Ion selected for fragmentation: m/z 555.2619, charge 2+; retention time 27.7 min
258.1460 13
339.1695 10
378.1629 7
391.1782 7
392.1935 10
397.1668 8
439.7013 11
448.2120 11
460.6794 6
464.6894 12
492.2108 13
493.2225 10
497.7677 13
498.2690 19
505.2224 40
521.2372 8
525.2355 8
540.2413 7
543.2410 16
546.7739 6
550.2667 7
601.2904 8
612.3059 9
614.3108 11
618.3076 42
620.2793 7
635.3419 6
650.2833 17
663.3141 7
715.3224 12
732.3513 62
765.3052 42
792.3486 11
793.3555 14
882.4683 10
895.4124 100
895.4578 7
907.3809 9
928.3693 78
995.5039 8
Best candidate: DVYNINDEK
Chance of being right: 99%
Close rivals: none found
Modifications: none
Formula: C47H72N12O19
Error: +5.0 ppm
Explained intensity: 46%
Organism: Phocaeicola dorei
Neutral mass: 1108.509 Da
Peak labels: 391.1782 [y3+ +DEK] | 505.2224 [y4+ +N] | 618.3076 [y5+ +I] | 732.3513 [y6+ +N] | 895.4124 [y7+ +Y] | 448.2120 [y7++] | 378.1629 [b3+ +DVY] | 492.2108 [b4+ +N] | 258.1460 [y2-H2O+] | 601.2904 [y5-NH3+] | 715.3224 [y6-NH3+] | 439.7013 [y7-NH3++]

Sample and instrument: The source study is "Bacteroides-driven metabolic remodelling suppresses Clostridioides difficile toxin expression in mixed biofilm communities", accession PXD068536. Material from Phocaeicola dorei CL02T00C15 was analysed. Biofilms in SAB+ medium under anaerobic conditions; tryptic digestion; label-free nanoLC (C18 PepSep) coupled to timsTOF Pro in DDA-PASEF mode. Sample conditions: strain: CL02T00C15; medium: SAB+ broth. The protease used was trypsin. MS/MS acquired on timsTOF Pro.